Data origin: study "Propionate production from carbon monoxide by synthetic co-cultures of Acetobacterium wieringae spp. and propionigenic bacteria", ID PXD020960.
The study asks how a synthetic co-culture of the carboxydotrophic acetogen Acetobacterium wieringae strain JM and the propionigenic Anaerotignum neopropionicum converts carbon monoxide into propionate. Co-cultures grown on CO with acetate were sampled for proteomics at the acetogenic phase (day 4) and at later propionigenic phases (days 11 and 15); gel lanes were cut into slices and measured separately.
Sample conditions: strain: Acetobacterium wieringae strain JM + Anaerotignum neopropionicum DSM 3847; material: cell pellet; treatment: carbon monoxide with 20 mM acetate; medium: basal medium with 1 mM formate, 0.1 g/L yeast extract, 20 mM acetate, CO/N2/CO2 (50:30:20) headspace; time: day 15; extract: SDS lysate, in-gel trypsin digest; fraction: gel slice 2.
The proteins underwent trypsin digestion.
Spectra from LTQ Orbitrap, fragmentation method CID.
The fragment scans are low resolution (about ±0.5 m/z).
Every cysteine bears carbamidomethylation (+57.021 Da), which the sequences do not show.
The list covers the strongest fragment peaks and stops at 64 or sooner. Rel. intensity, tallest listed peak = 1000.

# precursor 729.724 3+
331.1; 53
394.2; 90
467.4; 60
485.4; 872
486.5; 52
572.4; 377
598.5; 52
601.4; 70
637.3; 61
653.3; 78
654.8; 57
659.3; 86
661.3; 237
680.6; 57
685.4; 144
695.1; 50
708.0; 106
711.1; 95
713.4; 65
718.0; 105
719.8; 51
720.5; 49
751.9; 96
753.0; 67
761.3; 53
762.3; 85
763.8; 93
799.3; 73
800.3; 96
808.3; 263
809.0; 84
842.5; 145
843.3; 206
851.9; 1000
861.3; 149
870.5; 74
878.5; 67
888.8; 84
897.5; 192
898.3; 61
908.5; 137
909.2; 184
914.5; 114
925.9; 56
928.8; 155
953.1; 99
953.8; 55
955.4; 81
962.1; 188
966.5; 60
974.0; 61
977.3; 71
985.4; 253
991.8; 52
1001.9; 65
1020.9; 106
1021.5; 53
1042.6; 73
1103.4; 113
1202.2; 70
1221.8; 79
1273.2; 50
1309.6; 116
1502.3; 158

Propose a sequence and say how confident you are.
TYEPGITVLEVANDISPGLAK
Estimated probability: 0.99

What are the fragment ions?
[(851.9, "b(16)^2+"), (485.4, "y(5)"), (572.4, "y(6)"), (808.3, "b(15)^2+"), (985.4, "y(10) or b(19)^2+"), (661.3, "b(6)"), (843.3, "b(8)-H2O or b(16)-H2O^2+"), (897.5, "y(18)^2+"), (962.1, "y(19)^2+"), (928.8, "b(18)^2+"), (861.3, "b(8)"), (685.4, "y(7)"), (1309.6, "y(13)-NH3"), (914.5, "y(9)"), (1103.4, "b(10)"), (1020.9, "b(20)^2+"), (953.1, "y(19)-H2O^2+"), (751.9, "b(14)^2+"), (800.3, "y(8)"), (763.8, "y(15)^2+"), (394.2, "b(3)"), (762.3, "b(7)"), (799.3, "b(15)-H2O^2+"), (713.4, "y(14)^2+"), (637.3, "b(12)^2+"), (654.8, "y(13)-H2O^2+"), (331.1, "y(3)"), (486.5, "y(5) 13C")]

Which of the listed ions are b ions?
b3, b6, b7, b8, b10, b12, b14, b15, b16, b18 and b20.

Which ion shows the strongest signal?
The m/z 851.9 peak is b(16)^2+, meaning the first 16 residues (TYEPGITVLEVANDIS), charge 2+.